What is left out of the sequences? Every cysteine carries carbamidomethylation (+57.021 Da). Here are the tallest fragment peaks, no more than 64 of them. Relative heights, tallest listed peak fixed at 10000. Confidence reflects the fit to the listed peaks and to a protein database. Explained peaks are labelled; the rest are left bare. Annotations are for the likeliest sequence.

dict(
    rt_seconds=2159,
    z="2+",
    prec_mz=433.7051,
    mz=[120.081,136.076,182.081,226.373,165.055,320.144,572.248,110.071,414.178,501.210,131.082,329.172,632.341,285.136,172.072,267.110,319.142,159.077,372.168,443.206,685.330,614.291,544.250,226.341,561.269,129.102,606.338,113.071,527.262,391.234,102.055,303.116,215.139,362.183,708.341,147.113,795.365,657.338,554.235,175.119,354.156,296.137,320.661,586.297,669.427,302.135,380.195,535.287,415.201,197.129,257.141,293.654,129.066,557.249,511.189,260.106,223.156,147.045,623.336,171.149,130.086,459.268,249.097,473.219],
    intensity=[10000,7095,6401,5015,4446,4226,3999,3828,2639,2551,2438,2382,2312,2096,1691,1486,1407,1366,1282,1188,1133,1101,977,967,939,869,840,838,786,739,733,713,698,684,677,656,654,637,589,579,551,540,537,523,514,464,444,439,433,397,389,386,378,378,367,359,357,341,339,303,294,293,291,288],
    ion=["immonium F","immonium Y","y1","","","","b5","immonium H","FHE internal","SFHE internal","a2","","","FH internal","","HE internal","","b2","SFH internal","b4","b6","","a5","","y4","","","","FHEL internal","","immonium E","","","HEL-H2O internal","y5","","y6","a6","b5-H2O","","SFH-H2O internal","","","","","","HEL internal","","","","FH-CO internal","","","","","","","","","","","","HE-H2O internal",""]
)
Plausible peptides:
* ASFHELY (0.99)
Modifications: none; Calculated mass: 865.3970 Da; Protein's organism: Homo sapiens; Order taken from the database: none

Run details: This one is from Homo sapiens. Recorded for this sample: strain: MCF7; material: cells; extract: pan-14-3-3 immunoprecipitation. The protein sample was treated with trypsin for digestion. Instrument used: Orbitrap Exploris 480. Fragmentation used: HCD.